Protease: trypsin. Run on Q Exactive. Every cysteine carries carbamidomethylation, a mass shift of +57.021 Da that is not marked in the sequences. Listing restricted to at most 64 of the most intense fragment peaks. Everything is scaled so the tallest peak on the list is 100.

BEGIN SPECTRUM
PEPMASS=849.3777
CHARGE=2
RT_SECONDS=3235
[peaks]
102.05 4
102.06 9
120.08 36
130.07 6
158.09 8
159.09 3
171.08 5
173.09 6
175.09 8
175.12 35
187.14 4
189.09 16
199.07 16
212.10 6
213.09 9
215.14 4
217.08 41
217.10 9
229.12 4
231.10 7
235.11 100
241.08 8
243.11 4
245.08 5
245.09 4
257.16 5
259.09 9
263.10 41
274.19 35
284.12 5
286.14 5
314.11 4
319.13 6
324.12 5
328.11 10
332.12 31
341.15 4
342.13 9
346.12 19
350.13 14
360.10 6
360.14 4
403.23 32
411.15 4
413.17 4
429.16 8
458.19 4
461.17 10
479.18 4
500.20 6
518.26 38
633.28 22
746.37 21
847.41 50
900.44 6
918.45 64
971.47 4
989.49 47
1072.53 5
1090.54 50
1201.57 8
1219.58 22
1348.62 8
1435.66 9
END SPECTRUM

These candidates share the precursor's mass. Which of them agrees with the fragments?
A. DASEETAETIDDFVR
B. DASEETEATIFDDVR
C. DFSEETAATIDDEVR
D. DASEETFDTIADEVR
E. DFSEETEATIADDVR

C, namely DFSEETAATIDDEVR.

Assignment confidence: 0.99
Explained peaks: 235.11 (a2), 918.45 (y8), 1090.54 (y10), 847.41 (y7), 989.49 (y9), 217.08 (internal SE), 263.10 (b2), 518.26 (y4), 120.08 (imm F), 274.19 (y2), 175.12 (y1), 403.23 (y3), 332.12 (b3-18), 633.28 (y5), 1219.58 (y11), 746.37 (y6), 346.12 (internal SEE), 199.07 (internal SE-18), 189.09 (internal SE-28), 350.13 (b3), 461.17 (b4-18), 328.11 (internal SEE-18), 213.09 (internal ET-18), 259.09 (internal EE), 1435.66 (y13), 342.13 (internal EET-18), 102.06 (imm E), 1348.62 (y12), 1201.57 (y11-18), 158.09 (y1-17), 241.08 (internal EE-18), 231.10 (internal ET), 173.09 (internal TA), 360.10 (internal DDE), 900.44 (y8-18), 245.08 (internal DE), 257.16 (y2-17), 1072.53 (y10-18), 479.18 (b4), 245.09 (b2-18), 215.14 (internal TI), 971.47 (y9-18), 187.14 (internal TI-28), 229.12 (internal ID), 360.14 (internal EET)